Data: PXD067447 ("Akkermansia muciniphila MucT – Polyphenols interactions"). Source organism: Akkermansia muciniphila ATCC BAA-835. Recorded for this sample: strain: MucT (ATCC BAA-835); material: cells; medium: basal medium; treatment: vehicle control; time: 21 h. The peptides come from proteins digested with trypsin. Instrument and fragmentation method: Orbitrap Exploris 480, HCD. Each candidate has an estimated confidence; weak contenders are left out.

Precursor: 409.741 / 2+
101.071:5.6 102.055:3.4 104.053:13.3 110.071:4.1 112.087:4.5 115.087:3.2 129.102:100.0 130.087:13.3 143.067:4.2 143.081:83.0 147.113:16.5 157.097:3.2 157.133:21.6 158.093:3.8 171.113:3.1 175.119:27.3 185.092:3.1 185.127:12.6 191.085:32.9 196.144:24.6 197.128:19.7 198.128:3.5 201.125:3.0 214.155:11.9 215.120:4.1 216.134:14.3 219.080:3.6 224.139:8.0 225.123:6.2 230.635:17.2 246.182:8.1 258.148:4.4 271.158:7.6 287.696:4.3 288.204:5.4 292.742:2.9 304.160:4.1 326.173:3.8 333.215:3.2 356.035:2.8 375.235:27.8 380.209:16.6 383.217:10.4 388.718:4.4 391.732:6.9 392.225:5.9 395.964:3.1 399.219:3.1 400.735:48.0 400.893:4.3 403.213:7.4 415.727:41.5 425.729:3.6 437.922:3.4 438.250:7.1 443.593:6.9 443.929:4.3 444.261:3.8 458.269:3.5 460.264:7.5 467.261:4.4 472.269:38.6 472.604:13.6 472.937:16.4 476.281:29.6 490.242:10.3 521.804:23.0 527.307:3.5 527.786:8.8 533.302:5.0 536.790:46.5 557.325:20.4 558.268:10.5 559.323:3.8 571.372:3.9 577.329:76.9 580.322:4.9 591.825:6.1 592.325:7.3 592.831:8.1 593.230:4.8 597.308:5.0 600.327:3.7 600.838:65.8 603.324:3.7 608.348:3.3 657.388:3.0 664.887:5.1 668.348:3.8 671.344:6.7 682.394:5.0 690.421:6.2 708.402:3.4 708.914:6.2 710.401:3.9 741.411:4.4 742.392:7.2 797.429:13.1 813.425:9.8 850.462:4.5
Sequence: QLTTSIR (prob. 99%)
Molecular formula: C34H63N11O12
Calculated mass: 817.4658 Da
Matched intensity: 21%
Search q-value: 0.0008
From protein: Serine/threonine protein kinase (Amuc_0078, B2ULD4)
Protein positions: 837-843
Observed mass: 817.467 Da
Order taken from the database: Q1-L2
Marked peaks:
* 101.071 = a1
* 112.087 = imm. R-NH3
* 158.093 = y1-NH3
* 175.119 = y1
* 214.155 = a2
* 224.139 = b2-H2O
* 225.123 = b2-NH3
* 288.204 = y2
* 326.173 = b3-NH3
* 375.235 = y3
* 400.735 = precursor-H2O²⁺
* 458.269 = y4-H2O
* 476.281 = y4
* 559.323 = y5-H2O
* 577.329 = y5